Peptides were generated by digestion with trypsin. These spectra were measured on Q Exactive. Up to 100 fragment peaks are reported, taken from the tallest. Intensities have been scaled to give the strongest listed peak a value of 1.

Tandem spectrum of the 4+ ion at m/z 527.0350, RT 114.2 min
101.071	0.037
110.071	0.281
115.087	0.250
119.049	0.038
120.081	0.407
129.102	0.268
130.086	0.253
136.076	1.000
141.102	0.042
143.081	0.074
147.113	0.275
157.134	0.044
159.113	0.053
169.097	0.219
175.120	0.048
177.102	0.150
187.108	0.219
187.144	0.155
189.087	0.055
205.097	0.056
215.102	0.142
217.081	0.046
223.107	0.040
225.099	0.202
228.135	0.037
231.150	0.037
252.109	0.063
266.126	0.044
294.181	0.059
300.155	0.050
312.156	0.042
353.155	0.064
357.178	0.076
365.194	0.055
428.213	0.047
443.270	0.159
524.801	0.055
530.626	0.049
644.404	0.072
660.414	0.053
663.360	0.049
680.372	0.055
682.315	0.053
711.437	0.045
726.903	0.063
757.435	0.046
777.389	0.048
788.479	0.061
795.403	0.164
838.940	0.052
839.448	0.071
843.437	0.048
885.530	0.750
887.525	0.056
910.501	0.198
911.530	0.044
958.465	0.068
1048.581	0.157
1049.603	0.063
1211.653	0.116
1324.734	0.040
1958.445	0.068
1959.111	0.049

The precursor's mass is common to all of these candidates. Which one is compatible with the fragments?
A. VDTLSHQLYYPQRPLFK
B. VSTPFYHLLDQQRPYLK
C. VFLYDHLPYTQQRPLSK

Pick A, VDTLSHQLYYPQRPLFK. Matched ions (b and y): 14 for A, 2 for B and 1 for C.

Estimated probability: 99%
Labelled peaks: imm(Q) at 101.071 | imm(H) at 110.071 | imm(F) at 120.081 | y1-H2O+ at 129.102 | y1-NH3+ at 130.086 | imm(Y) at 136.076 | y1+ at 147.113 | a2+ at 187.108 | int. DT-CO at 189.087 | b2+ at 215.102 | int. DT at 217.081 | int. SH at 225.099 | int. HQ at 266.126 | y2+ at 294.181 | int. SHQ at 353.155 | y7++ at 443.270 | y8++ at 524.801 | y12+++ at 530.626 | y5+ at 660.414 | y11++ at 726.903 | y6+ at 788.479 | y13++ at 838.940 | y13++ iso1 at 839.448 | y7+ at 885.530 | y8+ at 1048.581 | y9+ at 1211.653 | y10+ at 1324.734